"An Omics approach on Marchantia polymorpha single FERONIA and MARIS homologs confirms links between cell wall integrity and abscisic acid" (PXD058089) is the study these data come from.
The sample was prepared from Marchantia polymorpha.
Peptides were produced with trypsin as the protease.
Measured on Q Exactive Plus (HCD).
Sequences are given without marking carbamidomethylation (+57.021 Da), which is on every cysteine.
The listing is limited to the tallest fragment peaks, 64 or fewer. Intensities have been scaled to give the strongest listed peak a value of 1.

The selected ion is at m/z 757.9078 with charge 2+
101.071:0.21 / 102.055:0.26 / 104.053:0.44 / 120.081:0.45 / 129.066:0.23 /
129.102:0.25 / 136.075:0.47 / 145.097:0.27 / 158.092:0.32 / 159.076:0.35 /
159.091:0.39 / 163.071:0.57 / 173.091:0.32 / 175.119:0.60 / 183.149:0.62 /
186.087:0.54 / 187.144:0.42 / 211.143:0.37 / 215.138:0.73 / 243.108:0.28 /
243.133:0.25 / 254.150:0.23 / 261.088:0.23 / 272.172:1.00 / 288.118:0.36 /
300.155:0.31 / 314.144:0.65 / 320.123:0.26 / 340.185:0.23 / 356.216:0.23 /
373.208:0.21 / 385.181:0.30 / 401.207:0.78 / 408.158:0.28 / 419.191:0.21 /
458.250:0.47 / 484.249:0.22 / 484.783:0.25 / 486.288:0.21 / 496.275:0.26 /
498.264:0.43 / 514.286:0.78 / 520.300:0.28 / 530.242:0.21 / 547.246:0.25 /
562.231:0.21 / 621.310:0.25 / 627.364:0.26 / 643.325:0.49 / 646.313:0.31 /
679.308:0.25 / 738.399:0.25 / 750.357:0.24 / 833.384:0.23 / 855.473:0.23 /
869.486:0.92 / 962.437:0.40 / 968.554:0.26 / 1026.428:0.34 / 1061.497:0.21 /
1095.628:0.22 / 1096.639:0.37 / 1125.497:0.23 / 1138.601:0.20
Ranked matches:
* ITGEILEIVAGANASG (high, 99%)
Modified residues: none
Formula: C65H111N17O24
Precursor mass error: +1.5 ppm
Matched intensity: 40%
Backbone bonds with an ion: 8 of 15
Observed mass: 1513.801 Da
Stretches of unproven order: I1-T2, G3-E4, E7-I8, A10-G11, A12-A14, S15-G16
Assignments: y(2) (163.071), y(5) (419.191), y(7) (547.246), y(8) (646.313), b(2) (215.138), b(4) (401.207), b(5) (514.286), b(6) (627.364), b(8) (869.486), b(9) (968.554), b(11) (1096.639), b(3)-H2O (254.150), b(5)-H2O (496.275), b(7)-H2O (738.399), a(2) (187.144), a(4) (373.208), a(5) (486.288), int. GAN (243.108), int. TGE (288.118), int. GEI (300.155), int. AGAN (314.144), int. EIL (356.216), E immonium (102.055)